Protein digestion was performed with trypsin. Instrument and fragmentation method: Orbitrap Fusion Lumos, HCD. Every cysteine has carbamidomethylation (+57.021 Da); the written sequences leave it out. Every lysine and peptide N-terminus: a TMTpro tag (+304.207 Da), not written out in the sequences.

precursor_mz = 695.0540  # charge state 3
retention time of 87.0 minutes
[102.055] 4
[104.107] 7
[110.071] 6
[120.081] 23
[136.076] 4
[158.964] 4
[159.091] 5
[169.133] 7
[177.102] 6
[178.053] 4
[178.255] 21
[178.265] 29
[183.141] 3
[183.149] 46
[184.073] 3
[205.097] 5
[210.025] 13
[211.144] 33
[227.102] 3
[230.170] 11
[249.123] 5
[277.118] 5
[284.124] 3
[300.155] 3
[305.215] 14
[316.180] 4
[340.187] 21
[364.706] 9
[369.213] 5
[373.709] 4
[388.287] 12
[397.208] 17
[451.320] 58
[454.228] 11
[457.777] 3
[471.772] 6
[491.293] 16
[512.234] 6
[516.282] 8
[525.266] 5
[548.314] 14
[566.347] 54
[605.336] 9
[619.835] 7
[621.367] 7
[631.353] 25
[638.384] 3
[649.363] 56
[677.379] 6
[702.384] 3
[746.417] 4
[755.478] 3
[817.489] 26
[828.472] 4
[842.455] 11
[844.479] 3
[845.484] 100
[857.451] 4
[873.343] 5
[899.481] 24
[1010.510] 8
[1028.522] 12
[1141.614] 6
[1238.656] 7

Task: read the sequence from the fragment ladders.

Precursor: m/z 695.0540; charge: 3+; neutral mass: 2082.140 Da.

y series read C-terminus first; origin at water plus a proton (19.018):
y1 451.320: +432.302 = K(+304.21)
y2 566.347: +115.027 = D
y4 842.455: +276.108 = a gap (could be E + F, in either order)
y5 899.481: +57.026 = G
y6 1028.522: +129.041 = E
y7 1141.614: +113.092 = L/I
y8 1238.656: +97.042 = P
Delta mass, final y ion to intact peptide (MH+): 844.49 = a gap of unknown composition

b series, N-terminal end first, starting from the mass of a proton (1.007):
b1 491.293: +490.286 = W with the terminal +304.21
b2 548.314: +57.021 = G
b3 649.363: +101.049 = T
b4 746.417: +97.054 = P
b5 845.484: +99.067 = V

Partial sequence: WGTPVPLEG<gap 276.108>DK. L stands for leucine or isoleucine, which have the same mass.

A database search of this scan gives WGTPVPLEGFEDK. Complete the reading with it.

276.108: FE, 276.111 by calculation
Whole peptide: calculated 2082.128 Da, measured 2082.140.

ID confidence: 99%
Fragment assignments: {"102.055": "immonium E", "120.081": "immonium F", "159.091": "immonium W", "177.102": "int. GF-CO", "183.149": "int. PL-CO", "205.097": "int. GF", "211.144": "int. PL", "249.123": "int. FE-CO", "277.118": "int. FE", "300.155": "int. LEG", "305.215": "intact tag", "340.187": "int. PLE", "397.208": "int. PLEG", "451.320": "y1", "491.293": "b1", "548.314": "b2", "566.347": "y2", "619.835": "y8 2+", "621.367": "a3", "631.353": "b3-H2O", "649.363": "b3", "677.379": "y3-H2O", "746.417": "b4", "817.489": "a5", "842.455": "y4", "845.484": "b5", "899.481": "y5", "1010.510": "y6-H2O", "1028.522": "y6", "1141.614": "y7", "1238.656": "y8"}